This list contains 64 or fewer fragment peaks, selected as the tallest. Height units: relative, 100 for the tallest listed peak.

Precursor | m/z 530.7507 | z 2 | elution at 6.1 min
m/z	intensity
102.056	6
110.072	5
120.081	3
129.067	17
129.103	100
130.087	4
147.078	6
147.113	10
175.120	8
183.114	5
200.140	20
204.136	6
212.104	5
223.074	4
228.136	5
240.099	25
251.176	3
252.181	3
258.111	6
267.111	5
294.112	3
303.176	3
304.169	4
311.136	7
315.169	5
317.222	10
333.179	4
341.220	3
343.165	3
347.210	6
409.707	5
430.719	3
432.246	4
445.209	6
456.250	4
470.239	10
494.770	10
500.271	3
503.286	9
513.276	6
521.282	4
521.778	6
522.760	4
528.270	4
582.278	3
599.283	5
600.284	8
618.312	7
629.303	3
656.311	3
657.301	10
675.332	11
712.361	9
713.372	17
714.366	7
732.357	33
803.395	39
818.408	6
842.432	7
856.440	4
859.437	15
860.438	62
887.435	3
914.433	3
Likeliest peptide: EQAGGDADGIK (confident)
Elemental formula: C42H69N13O19 | Mass error: +3.4 ppm | Bond coverage: 8 of 10 | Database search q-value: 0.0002 | Residues whose order the peaks leave open: E1-Q2, G9-I10
Interpreted peaks:
- 102.06: a1
- 129.10: y1-H2O
- 130.09: y1-NH3
- 147.11: y1
- 240.10: b2-H2O
- 258.11: b2
- 311.14: b3-H2O
- 317.22: y3
- 432.25: y4
- 503.29: y5
- 618.31: y6
- 675.33: y7
- 732.36: y8
- 803.40: y9
- 914.43: y10-NH3
Probably co-isolated: AKFLEHEGK, charge 2, m/z 529.79; its peaks: b2 200.14, y2 204.14, y3 333.18, b3 347.21, y4 470.24, y5 599.28, y7 859.44

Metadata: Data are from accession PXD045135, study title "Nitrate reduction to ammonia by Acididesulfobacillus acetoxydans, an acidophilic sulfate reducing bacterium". The sample was sourced from Acididesulfobacillus acetoxydans. The protein sample was treated with trypsin for digestion. Mass spectrometer Orbitrap Exploris 480, fragmentation HCD.